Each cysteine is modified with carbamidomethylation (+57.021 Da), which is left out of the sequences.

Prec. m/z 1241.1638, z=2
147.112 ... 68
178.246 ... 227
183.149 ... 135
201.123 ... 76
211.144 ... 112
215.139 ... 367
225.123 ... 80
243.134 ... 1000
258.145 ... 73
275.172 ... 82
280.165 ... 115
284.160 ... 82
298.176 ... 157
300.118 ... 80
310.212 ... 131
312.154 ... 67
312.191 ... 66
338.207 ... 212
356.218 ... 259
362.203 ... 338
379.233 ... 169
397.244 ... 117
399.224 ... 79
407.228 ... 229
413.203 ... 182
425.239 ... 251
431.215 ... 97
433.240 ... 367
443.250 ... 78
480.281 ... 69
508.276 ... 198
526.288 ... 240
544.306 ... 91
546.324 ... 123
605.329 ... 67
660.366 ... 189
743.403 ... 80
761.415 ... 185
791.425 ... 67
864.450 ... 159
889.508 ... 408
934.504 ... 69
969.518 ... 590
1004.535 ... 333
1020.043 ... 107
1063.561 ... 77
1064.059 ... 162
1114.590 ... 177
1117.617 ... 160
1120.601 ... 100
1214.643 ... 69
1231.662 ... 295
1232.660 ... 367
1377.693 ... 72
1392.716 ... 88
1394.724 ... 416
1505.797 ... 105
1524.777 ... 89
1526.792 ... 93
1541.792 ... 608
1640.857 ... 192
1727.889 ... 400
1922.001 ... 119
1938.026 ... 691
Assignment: unidentified
Neutral mass: 2480.313 Da

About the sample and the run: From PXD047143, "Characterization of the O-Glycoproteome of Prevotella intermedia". The sample was prepared from Prevotella intermedia ATCC 25611 = DSM 20706. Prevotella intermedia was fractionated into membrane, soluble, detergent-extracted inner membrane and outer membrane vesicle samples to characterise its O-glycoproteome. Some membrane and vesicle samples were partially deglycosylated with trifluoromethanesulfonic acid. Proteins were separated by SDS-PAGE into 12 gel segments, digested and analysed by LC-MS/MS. Sample details: strain: ATCC 25611. Enzymatic digestion was performed using trypsin. MS used: Orbitrap Fusion Lumos.